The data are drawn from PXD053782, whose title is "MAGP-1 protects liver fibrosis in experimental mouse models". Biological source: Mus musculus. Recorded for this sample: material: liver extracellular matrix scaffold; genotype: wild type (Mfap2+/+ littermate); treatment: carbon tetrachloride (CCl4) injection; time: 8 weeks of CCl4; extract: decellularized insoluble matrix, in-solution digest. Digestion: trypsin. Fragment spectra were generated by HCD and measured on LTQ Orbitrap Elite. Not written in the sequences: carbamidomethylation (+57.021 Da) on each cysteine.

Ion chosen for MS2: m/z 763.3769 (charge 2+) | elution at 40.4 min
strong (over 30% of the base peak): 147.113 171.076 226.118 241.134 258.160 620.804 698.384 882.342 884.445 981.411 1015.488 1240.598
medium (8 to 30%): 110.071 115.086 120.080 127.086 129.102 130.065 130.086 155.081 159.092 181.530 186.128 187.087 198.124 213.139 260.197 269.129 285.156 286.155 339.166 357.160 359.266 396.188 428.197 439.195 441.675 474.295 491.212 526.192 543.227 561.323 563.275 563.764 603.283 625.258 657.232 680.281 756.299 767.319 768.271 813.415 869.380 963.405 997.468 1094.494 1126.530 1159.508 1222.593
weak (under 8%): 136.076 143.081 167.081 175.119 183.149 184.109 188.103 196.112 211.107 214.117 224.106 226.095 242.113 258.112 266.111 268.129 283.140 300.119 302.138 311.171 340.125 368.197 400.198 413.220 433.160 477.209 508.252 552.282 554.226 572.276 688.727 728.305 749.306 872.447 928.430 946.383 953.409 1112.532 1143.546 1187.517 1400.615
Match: WVPQMADHSDVLK, near certain
Modified residues: none | Mass error: -0.2 ppm | Bonds covered: 11 of 12 | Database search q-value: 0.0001 | Species: Mus musculus | Measured neutral mass: 1524.739 Da
Ions assigned: imm. H 110.071, y1-H2O 129.102, y1-NH3 130.086, y1 147.113, imm. W 159.092, internal-PQ-CO 198.124, internal-PQ 226.118, a2 258.160, y2 260.197, b2 286.155, internal-DHS 340.125, internal-PQM 357.160, y3 359.266, internal-PQMA 428.197, internal-HSDV 439.195, y4 474.295, y9 2+ 508.252, internal-PQMAD 543.227, y5 561.323, y10-H2O 2+ 563.275, y10-NH3 2+ 563.764, y10 2+ 572.276, y11 2+ 620.804, internal-PQMADH 680.281, y6 698.384, y7 813.415, y8 884.445, y9-H2O 997.468, y9 1015.488, y10-NH3 1126.530, y10 1143.546, y11-H2O 1222.593, y11 1240.598